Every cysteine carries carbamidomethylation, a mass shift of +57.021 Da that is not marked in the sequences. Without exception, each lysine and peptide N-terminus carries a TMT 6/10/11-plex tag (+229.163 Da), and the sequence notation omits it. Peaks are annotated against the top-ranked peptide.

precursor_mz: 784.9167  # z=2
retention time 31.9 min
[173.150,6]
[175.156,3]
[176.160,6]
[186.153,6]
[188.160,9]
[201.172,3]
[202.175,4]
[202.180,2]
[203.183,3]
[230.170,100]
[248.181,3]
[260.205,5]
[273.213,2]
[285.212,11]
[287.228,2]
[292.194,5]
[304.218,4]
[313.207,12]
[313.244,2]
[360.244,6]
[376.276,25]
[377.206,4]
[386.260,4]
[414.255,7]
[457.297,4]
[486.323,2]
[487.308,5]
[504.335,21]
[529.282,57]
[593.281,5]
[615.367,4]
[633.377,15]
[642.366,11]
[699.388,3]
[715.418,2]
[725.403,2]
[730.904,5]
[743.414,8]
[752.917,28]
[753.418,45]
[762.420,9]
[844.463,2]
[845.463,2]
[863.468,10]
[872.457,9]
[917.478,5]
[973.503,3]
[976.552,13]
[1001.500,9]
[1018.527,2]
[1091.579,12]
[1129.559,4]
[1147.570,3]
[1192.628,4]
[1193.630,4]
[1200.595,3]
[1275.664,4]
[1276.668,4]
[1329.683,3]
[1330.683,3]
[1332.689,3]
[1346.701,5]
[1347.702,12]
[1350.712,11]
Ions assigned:
ion	m/z
y1 +K	376.28
y2 +Q	504.34
y3 +E	633.38
y4 +E	762.42
y5 +T	863.47
y6 +L	976.55
y7 +D	1091.58
y8 +T	1192.63
b1 +M[Oxidation]	377.21
b3 +TD	593.28
y2-H2O	486.32
y2-NH3	487.31
y3-H2O	615.37
y5-H2O	845.46
b2-CH4SO	414.26
b3-CH4SO	529.28
b4-CH4SO	642.37
b5-CH4SO	743.41
b6-CH4SO	872.46
b7-CH4SO	1001.50
b8-CH4SO	1129.56
p-CH4SO^2+	752.92
tag ion	230.17
p-CH4SO^2+ isotope	753.42
y8 isotope	1193.63
Ranking:
1) M[Oxidation]TDLTEEQK	near certain
PTMs: oxidation on M1
Calculated monoisotopic mass: 1567.8169 Da
Precursor mass error: +1.2 ppm
Bond coverage: 8 of 8
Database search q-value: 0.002
From protein: Nucleosome assembly protein (PF3D7_1203700, Q8I608)

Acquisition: The material is from Plasmodium falciparum. The digestion used trypsin. Measured on Q Exactive (HCD).